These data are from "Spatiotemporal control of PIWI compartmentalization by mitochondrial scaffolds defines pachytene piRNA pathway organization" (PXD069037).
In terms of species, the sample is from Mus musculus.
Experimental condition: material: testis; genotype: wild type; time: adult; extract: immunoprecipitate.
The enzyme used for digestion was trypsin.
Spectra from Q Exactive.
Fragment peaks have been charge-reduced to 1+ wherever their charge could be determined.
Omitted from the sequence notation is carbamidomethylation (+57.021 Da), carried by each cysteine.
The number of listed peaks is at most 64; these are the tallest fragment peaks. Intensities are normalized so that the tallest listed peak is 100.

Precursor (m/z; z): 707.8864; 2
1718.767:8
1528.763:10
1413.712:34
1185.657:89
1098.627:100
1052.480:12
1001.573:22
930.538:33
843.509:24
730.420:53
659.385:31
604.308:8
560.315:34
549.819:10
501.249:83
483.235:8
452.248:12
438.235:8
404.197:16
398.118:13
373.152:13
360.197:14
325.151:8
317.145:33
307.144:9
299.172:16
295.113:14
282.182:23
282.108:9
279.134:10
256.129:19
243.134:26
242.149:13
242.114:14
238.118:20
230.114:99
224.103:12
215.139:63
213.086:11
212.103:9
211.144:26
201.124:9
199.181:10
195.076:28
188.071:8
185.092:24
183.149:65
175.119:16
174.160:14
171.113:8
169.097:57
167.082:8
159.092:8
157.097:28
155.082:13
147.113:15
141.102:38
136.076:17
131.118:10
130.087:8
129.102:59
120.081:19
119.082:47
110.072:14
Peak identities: 175.119 -> y1 +R, 360.197 -> y3 +GQ, 560.315 -> y5 +SL, 659.385 -> y6 +V, 730.420 -> y7 +A, 843.509 -> y8 +L, 930.538 -> y9 +S, 1001.573 -> y10 +A, 1098.627 -> y11 +P, 549.819 -> y11²⁺, 1185.657 -> y12 +S, 230.114 -> b2 +TQ, 317.145 -> b3 +S, 212.103 -> b2-H2O, 213.086 -> b2-NH3, 238.118 -> internal-SPA-H2O, 256.129 -> internal-SPA, 299.172 -> internal-LGQ
Best candidate: TQSPASLAVSLGQR - very high
Chemical formula: C59H103N19O21
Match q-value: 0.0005
Cleavage: one end was not made by the enzyme
Order not shown by the fragments: T1-Q2, S10-L11, G12-Q13